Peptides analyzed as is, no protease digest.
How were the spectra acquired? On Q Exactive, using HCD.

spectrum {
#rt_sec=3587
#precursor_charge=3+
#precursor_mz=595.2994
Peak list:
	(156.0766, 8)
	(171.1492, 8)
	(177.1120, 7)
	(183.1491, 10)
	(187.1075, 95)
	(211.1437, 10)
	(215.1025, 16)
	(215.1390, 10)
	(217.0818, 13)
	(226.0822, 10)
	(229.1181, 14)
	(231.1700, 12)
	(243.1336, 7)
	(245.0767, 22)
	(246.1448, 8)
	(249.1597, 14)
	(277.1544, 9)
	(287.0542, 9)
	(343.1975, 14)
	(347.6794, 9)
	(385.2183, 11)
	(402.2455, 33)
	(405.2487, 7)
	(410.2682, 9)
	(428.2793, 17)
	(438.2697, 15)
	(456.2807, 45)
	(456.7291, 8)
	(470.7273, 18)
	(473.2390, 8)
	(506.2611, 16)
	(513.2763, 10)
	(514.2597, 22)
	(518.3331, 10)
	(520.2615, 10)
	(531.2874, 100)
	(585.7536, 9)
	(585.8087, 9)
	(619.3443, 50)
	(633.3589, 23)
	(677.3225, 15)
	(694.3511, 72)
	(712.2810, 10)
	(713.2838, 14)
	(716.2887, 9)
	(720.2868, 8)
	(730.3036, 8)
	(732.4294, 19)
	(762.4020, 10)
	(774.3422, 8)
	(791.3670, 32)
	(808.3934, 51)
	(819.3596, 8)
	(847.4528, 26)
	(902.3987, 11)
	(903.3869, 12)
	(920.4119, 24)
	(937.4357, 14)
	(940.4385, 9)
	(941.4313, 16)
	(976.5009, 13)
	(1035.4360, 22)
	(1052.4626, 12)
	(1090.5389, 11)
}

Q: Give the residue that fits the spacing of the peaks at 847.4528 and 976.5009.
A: A residue mass of 129.0426, that of glutamate (E), matches the observed gap of 129.0481.

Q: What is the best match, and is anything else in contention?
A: DVKIYLDENYERIN
Conf.: 99%
Other candidates: none

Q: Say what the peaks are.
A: y4+ (531.29); a2+ (187.11); y5+ (694.35); y6+ (808.39); b5+ (619.34); b4+ (456.28); y3+ (402.25); y6-NH3+ (791.37); b7+ (847.45); y7-NH3+ (920.41); y8-NH3+ (1035.44); y4-NH3+ (514.26); int(DE) (245.08); b6+ (732.43); b2+ (215.10); b4-H2O+ (438.27); y5-NH3+ (677.32); y2-NH3+ (229.12); b3+ (343.20); y7+ (937.44); int(IY-CO) (249.16); int(DE-CO) (217.08); b8+ (976.50); y8+ (1052.46); b9+ (1090.54); y3-NH3+ (385.22); y4-H2O+ (513.28); int(KIYL) (518.33); int(IY) (277.15); y5++ (347.68); y2+ (246.14); int(KIY) (405.25)

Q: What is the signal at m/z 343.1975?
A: The identity of the m/z 343.1975 peak is b3+: the first 3 residues (DVK), charge 1+.

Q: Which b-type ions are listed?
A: b2, b3, b4, b5, b6, b7, b8 and b9.

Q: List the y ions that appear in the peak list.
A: y2, y3, y4, y5, y6, y7 and y8.